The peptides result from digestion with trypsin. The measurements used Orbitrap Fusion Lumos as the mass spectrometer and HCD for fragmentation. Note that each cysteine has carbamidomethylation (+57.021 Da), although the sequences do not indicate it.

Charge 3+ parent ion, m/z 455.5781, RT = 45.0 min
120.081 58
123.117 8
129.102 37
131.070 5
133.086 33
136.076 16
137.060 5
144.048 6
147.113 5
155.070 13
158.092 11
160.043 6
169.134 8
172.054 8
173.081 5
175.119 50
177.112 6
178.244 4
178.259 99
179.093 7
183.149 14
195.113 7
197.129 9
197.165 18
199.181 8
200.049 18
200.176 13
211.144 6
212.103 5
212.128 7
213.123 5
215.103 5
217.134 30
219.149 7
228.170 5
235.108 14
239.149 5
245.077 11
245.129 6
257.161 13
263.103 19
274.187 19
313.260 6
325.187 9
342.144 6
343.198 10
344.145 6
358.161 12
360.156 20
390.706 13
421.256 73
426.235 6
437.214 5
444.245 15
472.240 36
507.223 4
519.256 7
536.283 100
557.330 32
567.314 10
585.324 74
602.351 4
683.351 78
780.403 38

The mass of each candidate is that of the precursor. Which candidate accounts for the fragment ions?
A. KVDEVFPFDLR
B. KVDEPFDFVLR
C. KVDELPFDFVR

The answer is C, KVDELPFDFVR. The b and y ion matches total 4 for A, 5 for B and 11 for C.

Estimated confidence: 99%
Fragment matches:
  120.08 imm F
  158.09 y(1)-NH3
  175.12 y(1)
  200.18 a(2)
  211.14 b(2)-NH3
  215.10 internal VD
  217.13 internal PF-CO
  228.17 b(2)
  235.11 internal FD-CO
  245.08 internal DE
  245.13 internal PF
  257.16 y(2)-NH3
  263.10 internal FD
  274.19 y(2)
  325.19 b(3)-H2O
  343.20 b(3)
  344.15 internal VDE
  358.16 internal DEL
  360.16 internal PFD
  390.71 y(6)++
  421.26 y(3)
  444.25 a(4)
  472.24 b(4)
  507.22 internal PFDF
  519.26 y(4)-NH3
  536.28 y(4)
  557.33 a(5)
  567.31 b(5)-H2O
  585.32 b(5)
  683.35 y(5)
  780.40 y(6)